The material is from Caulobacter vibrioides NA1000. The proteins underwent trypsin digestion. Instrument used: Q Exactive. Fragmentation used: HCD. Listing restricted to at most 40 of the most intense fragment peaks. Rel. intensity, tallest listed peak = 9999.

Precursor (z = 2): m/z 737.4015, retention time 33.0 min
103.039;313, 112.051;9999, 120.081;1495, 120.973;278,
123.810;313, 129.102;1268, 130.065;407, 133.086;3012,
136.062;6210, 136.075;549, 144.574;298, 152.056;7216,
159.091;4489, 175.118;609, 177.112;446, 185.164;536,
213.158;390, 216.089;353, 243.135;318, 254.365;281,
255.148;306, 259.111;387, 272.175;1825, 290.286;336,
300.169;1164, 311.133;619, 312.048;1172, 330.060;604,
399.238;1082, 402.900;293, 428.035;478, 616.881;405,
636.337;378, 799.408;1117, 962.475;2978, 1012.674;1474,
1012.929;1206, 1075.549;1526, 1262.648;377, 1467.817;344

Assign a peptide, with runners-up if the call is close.
VLWIYYTNFVR - confident

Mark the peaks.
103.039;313 ?, 112.051;9999 ?, 120.081;1495 F immonium, 120.973;278 ?,
123.810;313 ?, 129.102;1268 ?, 130.065;407 ?, 133.086;3012 ?,
136.062;6210 ?, 136.075;549 Y immonium, 144.574;298 ?, 152.056;7216 ?,
159.091;4489 W immonium, 175.118;609 y1, 177.112;446 ?, 185.164;536 a2,
213.158;390 b2, 216.089;353 ?, 243.135;318 ?, 254.365;281 ?,
255.148;306 ?, 259.111;387 ?, 272.175;1825 ?, 290.286;336 ?,
300.169;1164 ?, 311.133;619 ?, 312.048;1172 ?, 330.060;604 ?,
399.238;1082 b3, 402.900;293 ?, 428.035;478 ?, 616.881;405 ?,
636.337;378 y5, 799.408;1117 y6, 962.475;2978 y7, 1012.674;1474 ?,
1012.929;1206 ?, 1075.549;1526 y8, 1262.648;377 ?, 1467.817;344 ?

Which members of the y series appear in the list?
y1, y5, y6, y7 and y8.